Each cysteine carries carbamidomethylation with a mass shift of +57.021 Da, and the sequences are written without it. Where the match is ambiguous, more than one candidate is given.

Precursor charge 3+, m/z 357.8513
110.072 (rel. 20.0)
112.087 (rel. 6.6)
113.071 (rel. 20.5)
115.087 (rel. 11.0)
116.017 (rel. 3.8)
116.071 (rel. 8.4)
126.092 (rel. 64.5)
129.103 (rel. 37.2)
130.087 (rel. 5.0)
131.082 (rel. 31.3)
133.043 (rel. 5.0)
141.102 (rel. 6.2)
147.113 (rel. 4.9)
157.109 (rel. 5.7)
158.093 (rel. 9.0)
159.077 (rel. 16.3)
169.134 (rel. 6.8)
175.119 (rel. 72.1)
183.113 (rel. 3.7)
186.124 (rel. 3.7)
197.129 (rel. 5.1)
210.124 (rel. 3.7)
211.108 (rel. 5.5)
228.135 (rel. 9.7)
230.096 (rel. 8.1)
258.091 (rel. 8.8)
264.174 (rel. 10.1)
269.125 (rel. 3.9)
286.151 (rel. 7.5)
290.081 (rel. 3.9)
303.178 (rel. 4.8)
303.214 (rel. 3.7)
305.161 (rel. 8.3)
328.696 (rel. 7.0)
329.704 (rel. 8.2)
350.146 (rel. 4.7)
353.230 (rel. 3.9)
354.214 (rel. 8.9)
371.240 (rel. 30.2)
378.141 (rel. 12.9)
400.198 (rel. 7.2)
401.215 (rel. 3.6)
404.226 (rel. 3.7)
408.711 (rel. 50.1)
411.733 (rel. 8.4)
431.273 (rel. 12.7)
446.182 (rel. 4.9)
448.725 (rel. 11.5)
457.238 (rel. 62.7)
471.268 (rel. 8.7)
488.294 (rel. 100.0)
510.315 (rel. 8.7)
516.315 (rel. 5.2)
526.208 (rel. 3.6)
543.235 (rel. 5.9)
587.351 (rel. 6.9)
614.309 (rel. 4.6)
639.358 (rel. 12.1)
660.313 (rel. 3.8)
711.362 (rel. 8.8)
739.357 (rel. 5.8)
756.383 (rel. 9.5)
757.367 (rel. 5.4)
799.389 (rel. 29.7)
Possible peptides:
- GTPCERPVR (prob. 99%)
PTMs: only the fixed ones
Molecular formula: C43H74N16O14S
Calculated monoisotopic mass: 1070.5291 Da
Matched intensity: 53%
Backbone bonds with an ion: 6 of 8
Residues the ladder does not order: G1-T2, P7-V8
Peak assignments: 112.09 [R-NH3 immonium] | 131.08 [a(2)] | 133.04 [C(cam) immonium] | 157.11 [y(1)-H2O] | 158.09 [y(1)-NH3] | 159.08 [b(2)] | 169.13 [internal-PV-CO] | 175.12 [y(1)] | 186.12 [y(3)²⁺] | 197.13 [internal-PV] | 228.14 [a(3)] | 230.10 [internal-PC-CO] | 258.09 [internal-PC] | 264.17 [y(4)²⁺] | 286.15 [internal-ER] | 290.08 [internal-CE] | 305.16 [y(7)³⁺] | 328.70 [y(5)²⁺] | 353.23 [y(3)-H2O] | 354.21 [y(3)-NH3] | 371.24 [y(3)] | 400.20 [y(6)-NH3²⁺] | 408.71 [y(6)²⁺] | 446.18 [internal-CER] | 448.73 [y(7)-NH3²⁺] | 457.24 [y(7)²⁺] | 510.32 [y(4)-NH3] | 543.24 [internal-PCER] | 639.36 [y(5)-NH3] | 739.36 [internal-PCERPV] | 799.39 [y(6)-NH3]

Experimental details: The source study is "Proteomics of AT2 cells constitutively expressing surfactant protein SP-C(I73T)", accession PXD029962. The sample was sourced from Mus musculus. Recorded for this sample: strain: C57BL/6J; material: isolated lung alveolar type 2 cells; genotype: Sftpc I73T knock-in (I73T/CreERT). The proteins underwent trypsin digestion. The peptide ions were fragmented by HCD; the mass spectrometer was Q Exactive HF.